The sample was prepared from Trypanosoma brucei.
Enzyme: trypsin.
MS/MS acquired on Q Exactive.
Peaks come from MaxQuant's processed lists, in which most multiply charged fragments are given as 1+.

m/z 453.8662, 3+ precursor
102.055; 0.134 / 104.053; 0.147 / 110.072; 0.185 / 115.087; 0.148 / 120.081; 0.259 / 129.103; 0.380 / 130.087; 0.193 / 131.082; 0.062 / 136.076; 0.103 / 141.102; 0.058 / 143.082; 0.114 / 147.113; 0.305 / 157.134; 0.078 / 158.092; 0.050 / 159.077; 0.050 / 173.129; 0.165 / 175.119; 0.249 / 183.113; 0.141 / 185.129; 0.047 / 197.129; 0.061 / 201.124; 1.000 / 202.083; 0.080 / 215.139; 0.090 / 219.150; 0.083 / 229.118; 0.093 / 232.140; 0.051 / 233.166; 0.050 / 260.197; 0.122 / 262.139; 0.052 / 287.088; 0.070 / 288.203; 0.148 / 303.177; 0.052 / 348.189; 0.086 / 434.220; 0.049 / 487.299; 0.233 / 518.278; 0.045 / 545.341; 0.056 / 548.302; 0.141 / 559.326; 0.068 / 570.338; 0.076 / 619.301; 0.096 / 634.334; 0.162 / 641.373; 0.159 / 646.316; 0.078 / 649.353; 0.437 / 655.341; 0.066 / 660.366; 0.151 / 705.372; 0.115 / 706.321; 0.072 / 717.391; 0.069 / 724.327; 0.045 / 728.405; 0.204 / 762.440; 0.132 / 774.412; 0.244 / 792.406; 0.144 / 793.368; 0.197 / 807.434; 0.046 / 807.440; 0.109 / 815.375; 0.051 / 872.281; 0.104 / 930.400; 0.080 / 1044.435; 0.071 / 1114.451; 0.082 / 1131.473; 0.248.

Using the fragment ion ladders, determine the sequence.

The precursor appears at m/z 453.8662 with charge 3+; its neutral mass is 1358.577 Da.

Reading the y ions from the C-terminus, with water plus a proton (19.018) as the start:
y1 147.113: +128.095 = K
y2 260.197: +113.084 = L/I
y4 518.278: +258.081 = tentatively E + E
y5 655.341: +137.063 = H
y6 815.375: +160.034 = C(+57.02)
y7 930.400: +115.025 = D
y8 1044.435: +114.035 = N
y9 1131.473: +87.038 = S
From the final y ion to the whole peptide (MH+): 228.11 = perhaps D + L/I, or E + V, or M + P (order unknown)

Together the steps give [gap 228.11]SNDC(+57.02)H[gap 258.081]LK, with each open stretch written as its mass. Mass does not tell L from I, so L stands for either.

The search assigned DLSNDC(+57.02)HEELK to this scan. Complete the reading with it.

Gap 228.11 -> DL (228.111)
Gap 258.081 -> EE (258.085)
Calculated mass 1358.577 Da; observed 1358.577 Da.

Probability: 99%
Assigned peaks: 147.113 [y1+] | 260.197 [y2+] | 518.278 [y4+] | 655.341 [y5+] | 815.375 [y6+] | 930.400 [y7+] | 1044.435 [y8+] | 1131.473 [y9+] | 229.118 [b2+] | 129.103 [y1-H2O+] | 130.087 [y1-NH3+] | 1114.451 [y9-NH3+] | 201.124 [a2+] | 102.055 [Imm-E] | 110.072 [Imm-H]